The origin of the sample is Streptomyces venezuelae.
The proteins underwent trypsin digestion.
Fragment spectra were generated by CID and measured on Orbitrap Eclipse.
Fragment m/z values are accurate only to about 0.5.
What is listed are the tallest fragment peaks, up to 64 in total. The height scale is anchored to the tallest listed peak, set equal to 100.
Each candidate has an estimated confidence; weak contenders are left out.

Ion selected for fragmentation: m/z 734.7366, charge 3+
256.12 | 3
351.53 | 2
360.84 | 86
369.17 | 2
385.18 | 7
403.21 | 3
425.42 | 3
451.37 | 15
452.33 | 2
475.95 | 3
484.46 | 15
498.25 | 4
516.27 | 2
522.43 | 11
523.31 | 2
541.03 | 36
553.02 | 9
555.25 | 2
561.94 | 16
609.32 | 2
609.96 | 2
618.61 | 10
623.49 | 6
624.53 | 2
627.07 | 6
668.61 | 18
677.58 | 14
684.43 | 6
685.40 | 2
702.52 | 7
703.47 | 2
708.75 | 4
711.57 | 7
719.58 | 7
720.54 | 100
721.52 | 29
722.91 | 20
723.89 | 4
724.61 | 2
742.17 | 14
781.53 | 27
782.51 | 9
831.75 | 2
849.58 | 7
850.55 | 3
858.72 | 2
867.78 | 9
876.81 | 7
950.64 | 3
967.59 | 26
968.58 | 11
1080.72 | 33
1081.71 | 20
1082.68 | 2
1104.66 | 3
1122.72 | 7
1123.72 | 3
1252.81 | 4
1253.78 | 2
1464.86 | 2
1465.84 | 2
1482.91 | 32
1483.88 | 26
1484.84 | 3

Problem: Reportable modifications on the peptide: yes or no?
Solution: Yes. To report: a TMTpro tag on the N-terminus and a TMTpro tag on K14.

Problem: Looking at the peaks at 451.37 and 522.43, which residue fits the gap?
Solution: gap=71.06; residue=alanine (A); residue mass=71.04

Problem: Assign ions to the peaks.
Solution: y4(2+) (360.84) | y5(2+) (425.42) | y1 (451.37) | y1 iso1 (452.33) | y6(2+) (475.95) | b5(2+) (484.46) | y2 (522.43) | y2 iso1 (523.31) | b6(2+) (541.03) | y8-H2O(2+) (553.02) | y8(2+) (561.94) | y9(2+) (618.61) | y3 (623.49) | y3 iso1 (624.53) | b8(2+) (627.07) | b9-H2O(2+) or b3 (668.61) | b9(2+) (677.58) | y10(2+) (711.57) | y4 (720.54) | y4 iso1 (721.52) | b10(2+) (742.17) | b4 (781.53) | b4 iso1 (782.51) | b13-H2O(2+) (867.78) | y6 (950.64) | b5 (967.59) | b5 iso1 (968.58) | b6 (1080.72) | b6 iso1 (1081.71) | y8-H2O (1104.66) | y8 (1122.72) | y8 iso1 (1123.72) | b8 (1252.81) | b8 iso1 (1253.78) | b10-H2O (1464.86) | b10-H2O iso1 (1465.84) | b10 (1482.91) | b10 iso1 (1483.88)

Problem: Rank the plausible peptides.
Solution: [+304.2071]-AEYIWIDGTEPTAK[+304.2071]
P(correct): 99%
Not ruled out: nothing close

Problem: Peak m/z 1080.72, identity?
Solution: mz=1080.72; ion=b6; description=the first 6 residues (AEYIWI), charge 1+

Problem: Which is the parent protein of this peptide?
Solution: Glutamine synthetase (DEJ46_28785, A0A5P2B2P3), residues 5 to 18 (not unique: other genes encoding it, 3).